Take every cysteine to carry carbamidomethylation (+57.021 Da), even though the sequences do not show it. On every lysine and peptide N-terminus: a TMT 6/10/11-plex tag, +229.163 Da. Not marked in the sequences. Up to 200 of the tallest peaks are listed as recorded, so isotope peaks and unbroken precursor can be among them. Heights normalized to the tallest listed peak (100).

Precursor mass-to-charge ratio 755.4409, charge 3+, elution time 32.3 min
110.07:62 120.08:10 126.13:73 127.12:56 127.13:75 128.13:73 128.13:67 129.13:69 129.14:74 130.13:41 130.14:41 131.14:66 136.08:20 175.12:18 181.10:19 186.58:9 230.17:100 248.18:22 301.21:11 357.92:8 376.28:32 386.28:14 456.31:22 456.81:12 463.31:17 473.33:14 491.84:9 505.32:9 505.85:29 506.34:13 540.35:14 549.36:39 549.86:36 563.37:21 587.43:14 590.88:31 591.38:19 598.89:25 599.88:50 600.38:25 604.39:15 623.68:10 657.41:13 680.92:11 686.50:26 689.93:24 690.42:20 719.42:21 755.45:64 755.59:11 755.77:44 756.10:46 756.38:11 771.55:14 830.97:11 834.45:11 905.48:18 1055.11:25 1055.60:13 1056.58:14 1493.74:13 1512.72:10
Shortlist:
* ALKPGLSAYADDVEK 99%
Modified residues: only the fixed ones | Elemental formula: C94[13C]12H173N20[15N]3O30 | Precursor mass error: -1.0 ppm | Backbone bonds with an ion: 11 of 14 | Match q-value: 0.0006 | Protein match: Ectonucleoside triphosphate diphosphohydrolase 6 (ENTPD6, O75354) | Location: 137-151 | Taxon: Homo sapiens | Observed mass: 2263.301 Da
Assigned peaks: 230.17 whole tag | 127.13 reporter | 129.14 reporter | 126.13 reporter | 128.13 reporter | 129.13 reporter | 128.13 reporter | 131.14 reporter | 127.12 reporter | 130.13 reporter | 130.14 reporter | 376.28 y1 | 598.89 b8++ | 719.42 y4 | 563.37 b7++ | 136.08 imm Y | 905.48 y6 | 463.31 b5++ | 604.39 y3 | 386.28 b3++ | 771.55 b3 | 1493.74 y12 | 301.21 b1 | 834.45 y5 | 830.97 b12++ | 505.32 y2

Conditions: Species sampled: Homo sapiens. The sample: material: vitreous humor. Peptides were produced with trypsin as the protease. MS2 spectra: HCD, acquired on Orbitrap Exploris 480.